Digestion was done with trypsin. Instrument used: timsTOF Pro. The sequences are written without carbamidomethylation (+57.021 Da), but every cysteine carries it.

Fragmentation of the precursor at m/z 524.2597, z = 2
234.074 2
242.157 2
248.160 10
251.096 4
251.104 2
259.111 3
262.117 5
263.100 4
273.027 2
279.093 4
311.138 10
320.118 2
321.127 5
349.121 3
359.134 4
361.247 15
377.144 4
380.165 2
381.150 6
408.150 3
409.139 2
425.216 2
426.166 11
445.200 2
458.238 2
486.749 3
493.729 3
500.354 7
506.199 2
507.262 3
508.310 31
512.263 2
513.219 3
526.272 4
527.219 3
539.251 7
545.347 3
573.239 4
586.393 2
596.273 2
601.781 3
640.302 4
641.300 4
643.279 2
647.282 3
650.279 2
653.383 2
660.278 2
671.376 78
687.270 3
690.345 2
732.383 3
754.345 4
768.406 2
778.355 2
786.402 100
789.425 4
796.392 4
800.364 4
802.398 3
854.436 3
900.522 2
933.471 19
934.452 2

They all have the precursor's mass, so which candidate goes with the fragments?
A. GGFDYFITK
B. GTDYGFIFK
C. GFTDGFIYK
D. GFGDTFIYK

Result: A, GGFDYFITK.

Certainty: high
Fragment annotation:
786.402	y6
671.376	y5
508.310	y4
933.471	y7
361.247	y3
426.166	FDY internal
248.160	y2
311.138	YF internal
539.251	DYFI internal
262.117	b3
263.100	FD internal
377.144	b4
800.364	b7
359.134	b4-H2O
687.270	b6
486.749	y8-H2O 2+
458.238	y7-H2O 2+
768.406	y6-H2O